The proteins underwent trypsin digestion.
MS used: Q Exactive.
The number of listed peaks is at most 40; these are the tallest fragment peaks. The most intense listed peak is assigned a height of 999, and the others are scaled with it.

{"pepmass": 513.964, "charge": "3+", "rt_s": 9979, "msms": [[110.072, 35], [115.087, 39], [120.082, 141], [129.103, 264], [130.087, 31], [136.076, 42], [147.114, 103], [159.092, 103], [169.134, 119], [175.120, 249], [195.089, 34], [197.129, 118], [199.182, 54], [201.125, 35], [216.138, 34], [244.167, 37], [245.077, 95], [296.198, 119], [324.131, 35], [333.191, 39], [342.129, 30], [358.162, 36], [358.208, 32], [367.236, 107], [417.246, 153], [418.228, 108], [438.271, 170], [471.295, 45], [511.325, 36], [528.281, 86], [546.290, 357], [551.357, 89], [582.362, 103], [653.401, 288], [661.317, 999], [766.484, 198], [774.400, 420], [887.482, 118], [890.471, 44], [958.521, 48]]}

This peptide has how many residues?
The peptide has 14 residues.

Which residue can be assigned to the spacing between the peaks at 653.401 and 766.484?
Peak-to-peak difference 113.083; matches leucine or isoleucine (L/I), residue mass 113.084.

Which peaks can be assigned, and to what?
661.317 is y(5), 774.400 is y(6), 546.290 is y(4), 653.401 is b(7), 175.120 is y(1), 766.484 is b(8), 438.271 is internal-PAVVA, 417.246 is y(3), 887.482 is y(7), 367.236 is internal-PAVV, 582.362 is b(6), 245.077 is internal-DE, 551.357 is internal-PAVVAL, 528.281 is y(4)-18, 958.521 is y(8), 358.162 is internal-IDE, 216.138 is b(2)

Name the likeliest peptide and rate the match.
SKPAVVALIDELER, very high, 98%

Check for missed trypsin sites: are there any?
Count: 0.

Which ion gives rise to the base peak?
m/z 661.317: y(5), the last 5 residues (DELER), charge 1+.

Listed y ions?
y1, y3, y4, y5, y6, y7 and y8.

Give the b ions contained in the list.
b2, b6, b7 and b8.